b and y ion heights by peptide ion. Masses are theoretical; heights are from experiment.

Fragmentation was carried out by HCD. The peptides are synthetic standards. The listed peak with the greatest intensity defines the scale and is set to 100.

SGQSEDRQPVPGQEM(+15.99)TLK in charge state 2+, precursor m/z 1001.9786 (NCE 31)
	147.113/6 y1
	260.197/7 y2
	273.119/2 b3
	361.245/8 y3
	489.194/1 b5
	508.280/6 y4
	604.221/2 b6
	637.323/5 y5
	700.372/8 y12++
	748.342/1 b14++
	757.885/3 y13++
	760.322/7 b7
	865.923/1 y15++
	872.384/3 b16++
	888.381/14 b8
	919.455/47 y8
	928.926/3 b17++
	929.952/3 y16++
	985.433/3 b9
	1084.502/100 b10
	1115.577/6 y10
	1238.576/3 b12
	1366.635/6 b13
	1495.677/6 b14

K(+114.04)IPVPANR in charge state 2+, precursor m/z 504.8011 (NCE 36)
	175.119/6 y1
	356.229/4 b2
	360.199/1 y3
	457.252/19 y4
	556.320/2 y5
	653.373/100 y6
	766.457/2 y7

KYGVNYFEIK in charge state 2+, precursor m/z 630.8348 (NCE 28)
	147.113/36 y1
	260.197/51 y2
	292.166/15 b2
	349.187/4 b3
	389.239/8 y3
	436.719/2 b7++
	448.255/6 b4
	501.240/2 b8++
	536.308/12 y4
	562.298/5 b5
	566.787/4 y9++
	699.371/10 y5
	725.362/13 b6
	813.414/24 y6
	872.430/11 b7
	912.483/8 y7
	969.504/100 y8
	1001.473/61 b8
	1114.557/24 b9
	1132.567/96 y9

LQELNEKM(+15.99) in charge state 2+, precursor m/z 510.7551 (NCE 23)
	166.053/20 y1
	242.150/60 b2
	294.148/7 y2
	371.193/17 b3
	423.191/3 y3
	454.213/20 y7++
	484.277/5 b4
	537.234/15 y4
	650.318/22 y5
	727.362/3 b6
	779.360/100 y6
	855.457/7 b7
	907.419/5 y7

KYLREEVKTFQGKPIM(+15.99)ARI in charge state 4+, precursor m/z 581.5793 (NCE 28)
	132.102/10 y1
	358.710/60 y6++
	502.294/20 y13+++
	506.276/20 y4
	515.297/20 y9++
	523.803/20 b8++
	536.635/90 b13+++
	574.327/10 b9++
	588.832/20 y10++
	639.355/40 y11++
	640.356/10 y16+++
	678.051/20 y17+++
	703.403/20 y12++
	711.891/10 b11++
	716.412/100 y6
	732.405/80 y18+++
	740.401/40 b12++
	804.449/30 b13++
	819.436/20 b6
	918.504/10 b7

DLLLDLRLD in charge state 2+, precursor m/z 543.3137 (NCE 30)
	134.045/1 y1
	229.118/92 b2
	247.129/3 y2
	342.202/43 b3
	372.716/2 y6++
	403.230/7 y3
	429.258/3 y7++
	455.286/2 b4
	516.314/52 y4
	570.313/2 b5
	631.341/85 y5
	744.425/100 y6
	839.499/3 b7
	857.509/57 y7
	952.583/2 b8

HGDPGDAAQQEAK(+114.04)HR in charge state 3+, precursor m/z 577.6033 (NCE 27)
	175.119/10 y1
	195.088/18 b2
	290.112/3 b6++
	310.115/39 b3
	312.178/16 y2
	313.180/9 y4++
	325.630/14 b7++
	361.149/20 b8++
	377.701/3 y5++
	425.178/4 b9++
	441.731/8 y6++
	489.207/7 b10++
	505.760/13 y7++
	541.279/8 y8++
	553.729/5 b11++
	554.316/15 y3
	576.797/20 y9++
	579.216/30 b6
	625.353/29 y4
	650.253/43 b7
	710.316/4 b13++
	711.348/100 y12++
	721.290/45 b8
	754.395/39 y5
	768.861/25 y13++
	778.845/8 b14++
	797.372/46 y14++
	849.349/20 b9
	882.454/44 y6
	977.407/6 b10
	1010.513/12 y7
	1106.450/7 b11

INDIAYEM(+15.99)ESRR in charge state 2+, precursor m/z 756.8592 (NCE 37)
	175.119/40 y1
	228.134/18 b2
	331.220/2 y2
	343.161/100 b3
	418.252/13 y3
	456.245/6 b4
	527.282/6 b5
	547.295/3 y4
	585.782/7 y9++
	643.296/3 y10++
	690.346/2 b6
	694.330/2 y5
	700.317/4 y11++
	986.436/2 y7
	1057.473/2 y8

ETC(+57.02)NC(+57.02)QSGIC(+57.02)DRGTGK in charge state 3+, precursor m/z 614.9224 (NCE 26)
	231.098/5 b2
	259.656/4 y5++
	317.169/4 y6++
	397.185/27 y7++
	453.727/4 y8++
	482.237/39 y9++
	525.753/71 y10++
	589.783/43 y11++
	669.798/94 y12++
	726.820/100 y13++
	793.362/4 y7
	806.835/91 y14++

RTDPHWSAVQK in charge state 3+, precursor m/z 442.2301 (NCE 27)
	147.113/4 y1
	275.171/3 y2
	304.151/3 b5++
	373.183/100 b3
	374.240/1 y3
	397.191/2 b6++
	428.227/20 y7++
	440.707/2 b7++
	445.277/2 y4
	470.236/4 b4
	476.225/6 b8++
	476.754/70 y8++
	525.759/4 b9++
	532.309/8 y5
	534.267/1 y9++
	607.295/5 b5
	718.388/22 y6
	855.447/2 y7

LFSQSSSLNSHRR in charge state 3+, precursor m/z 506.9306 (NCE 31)
	175.119/2 y1
	261.160/5 b2
	478.755/3 y8++
	522.271/13 y9++
	586.300/9 y10++
	629.816/100 y11++
	703.350/28 y12++

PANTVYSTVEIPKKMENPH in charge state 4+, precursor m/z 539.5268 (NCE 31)
	156.077/88 y1
	169.097/14 b2
	253.130/64 y2
	283.140/36 b3
	365.199/2 y9+++
	367.172/21 y3
	378.179/5 y6++
	384.188/83 b4
	408.213/2 y10+++
	441.236/9 y11+++
	442.226/6 y7++
	474.919/3 y12+++
	483.256/61 b5
	490.753/100 y8++
	496.215/6 y4
	503.929/3 y13+++
	547.295/33 y9++
	558.284/3 y14+++
	611.816/58 y10++
	627.255/12 y5
	646.320/15 b6
	661.350/50 y11++
	711.874/45 y12++
	733.352/3 b7
	755.390/82 y13++
	834.399/3 b8
	836.922/36 y14++
	883.445/5 y7
	980.498/47 y8
	1093.582/5 y9
	1222.625/5 y10

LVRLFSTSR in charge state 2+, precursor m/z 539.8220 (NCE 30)
	175.119/95 y1
	213.160/47 b2
	369.261/36 b3
	433.746/21 y7++
	450.231/19 y4
	597.299/58 y5
	629.413/29 b5
	710.383/100 y6
	716.445/9 b6
	817.493/27 b7
	904.525/48 b8

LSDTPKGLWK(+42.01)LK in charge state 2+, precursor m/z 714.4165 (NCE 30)
	147.113/32 y1
	201.123/15 b2
	260.197/29 y2
	316.150/16 b3
	417.198/24 b4
	430.302/21 y3
	457.795/11 y7++
	506.321/50 y8++
	556.845/43 y9++
	614.358/31 y10++
	616.382/17 y4
	641.364/2 b11++
	657.874/62 y11++
	699.367/3 b7
	729.466/3 y5
	786.487/43 y6
	812.451/13 b8
	914.582/14 y7
	998.531/15 b9
	1011.635/100 y8
	1112.683/7 y9
	1168.636/38 b10
	1227.710/11 y10
	1281.720/13 b11
	1314.742/7 y11